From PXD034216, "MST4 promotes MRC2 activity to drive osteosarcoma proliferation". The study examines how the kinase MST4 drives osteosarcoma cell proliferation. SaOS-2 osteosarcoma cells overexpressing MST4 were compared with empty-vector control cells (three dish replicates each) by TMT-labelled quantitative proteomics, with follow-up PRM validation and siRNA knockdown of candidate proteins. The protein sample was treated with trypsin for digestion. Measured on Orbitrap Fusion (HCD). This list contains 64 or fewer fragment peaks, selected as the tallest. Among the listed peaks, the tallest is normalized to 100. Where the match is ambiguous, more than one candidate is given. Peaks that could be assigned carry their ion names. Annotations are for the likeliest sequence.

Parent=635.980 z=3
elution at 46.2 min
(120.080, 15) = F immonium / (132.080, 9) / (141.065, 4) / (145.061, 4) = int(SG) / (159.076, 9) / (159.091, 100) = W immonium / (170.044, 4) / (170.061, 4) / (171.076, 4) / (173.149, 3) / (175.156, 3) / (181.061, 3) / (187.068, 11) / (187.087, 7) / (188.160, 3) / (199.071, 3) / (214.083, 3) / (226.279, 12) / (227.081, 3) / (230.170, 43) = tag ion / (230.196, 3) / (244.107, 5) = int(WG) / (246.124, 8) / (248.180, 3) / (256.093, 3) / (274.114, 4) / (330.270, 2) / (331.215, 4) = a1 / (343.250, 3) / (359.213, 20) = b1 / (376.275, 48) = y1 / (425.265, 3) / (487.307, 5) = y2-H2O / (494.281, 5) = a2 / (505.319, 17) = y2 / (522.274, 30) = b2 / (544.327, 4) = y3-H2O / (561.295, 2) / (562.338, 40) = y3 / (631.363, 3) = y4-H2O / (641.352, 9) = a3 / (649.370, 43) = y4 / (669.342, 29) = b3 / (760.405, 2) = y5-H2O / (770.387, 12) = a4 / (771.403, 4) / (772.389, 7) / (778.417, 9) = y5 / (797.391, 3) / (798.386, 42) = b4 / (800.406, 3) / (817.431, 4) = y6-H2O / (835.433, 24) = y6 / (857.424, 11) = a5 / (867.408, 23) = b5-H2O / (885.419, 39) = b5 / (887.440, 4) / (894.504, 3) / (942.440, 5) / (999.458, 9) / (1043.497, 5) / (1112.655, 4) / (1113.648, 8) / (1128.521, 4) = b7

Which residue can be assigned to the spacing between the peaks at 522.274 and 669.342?
Observed 147.068, residue mass 147.068, matched to phenylalanine (F).

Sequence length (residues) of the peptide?
Length: 12 residues.

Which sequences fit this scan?
(tmt)-EYFESWGESGEK(tmt)
ID confidence: almost certain

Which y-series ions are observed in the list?
y1, y2, y3, y4, y5 and y6.

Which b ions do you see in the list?
b1, b2, b3, b4, b5 and b7.